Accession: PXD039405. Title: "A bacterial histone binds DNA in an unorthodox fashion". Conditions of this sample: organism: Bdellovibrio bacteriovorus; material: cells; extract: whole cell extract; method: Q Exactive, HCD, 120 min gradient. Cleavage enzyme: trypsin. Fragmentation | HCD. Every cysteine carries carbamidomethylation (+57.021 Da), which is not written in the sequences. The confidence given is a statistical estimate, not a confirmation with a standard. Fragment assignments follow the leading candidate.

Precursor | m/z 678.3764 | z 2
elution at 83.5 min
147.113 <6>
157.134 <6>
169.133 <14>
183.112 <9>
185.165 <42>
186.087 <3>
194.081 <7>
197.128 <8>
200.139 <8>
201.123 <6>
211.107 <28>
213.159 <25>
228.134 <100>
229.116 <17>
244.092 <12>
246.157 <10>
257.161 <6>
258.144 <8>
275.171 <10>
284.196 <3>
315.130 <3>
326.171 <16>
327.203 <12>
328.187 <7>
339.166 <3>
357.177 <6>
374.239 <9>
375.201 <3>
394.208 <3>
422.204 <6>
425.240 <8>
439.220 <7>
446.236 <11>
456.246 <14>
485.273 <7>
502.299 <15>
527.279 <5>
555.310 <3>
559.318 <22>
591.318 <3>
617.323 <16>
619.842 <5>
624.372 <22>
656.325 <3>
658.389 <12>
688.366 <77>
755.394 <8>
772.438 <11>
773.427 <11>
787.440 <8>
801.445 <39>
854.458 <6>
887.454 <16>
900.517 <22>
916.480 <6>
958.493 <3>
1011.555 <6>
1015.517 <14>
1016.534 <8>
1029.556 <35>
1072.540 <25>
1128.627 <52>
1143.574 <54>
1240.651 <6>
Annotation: 147.113 y1 +K, 275.171 y2 +Q, 374.239 y3 +V, 502.299 y4 +Q, 617.323 y5 +D, 688.366 y6 +A, 801.445 y7 +L, 900.517 y8 +V, 1029.556 y9 +E, 1128.627 y10 +V, 228.134 b2 +VQ, 327.203 b3 +V, 456.246 b4 +E, 555.310 b5 +V, 854.458 b8 +LAD, 257.161 y2-H2O, 258.144 y2-NH3, 485.273 y4-NH3, 1011.555 y9-H2O, 619.842 y11-H2O^2, 211.107 b2-NH3, 439.220 b4-NH3, 200.139 a2, 185.165 internal VL-CO, 201.123 internal VE-CO, 213.159 internal VL, 229.116 internal VE, 244.092 internal DQ, 284.196 internal VLA, 315.130 internal ADQ, 328.187 internal VEV, 339.166 internal QVE-H2O, 357.177 internal QVE
Candidates: {"VQVEVLADQVQK": "90%"}
Modifications: none; Elemental formula: C59H102N16O20; Monoisotopic mass: 1354.7456 Da; Precursor mass error: -5.4 ppm; Backbone bonds with an ion: 10 of 11; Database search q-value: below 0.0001; From protein: DUF2796 domain-containing protein (B9G79_13115, A0A1Z3NAG2); Protein positions: 140-151; Species: Bdellovibrio bacteriovorus; Precursor neutral mass: 1354.738 Da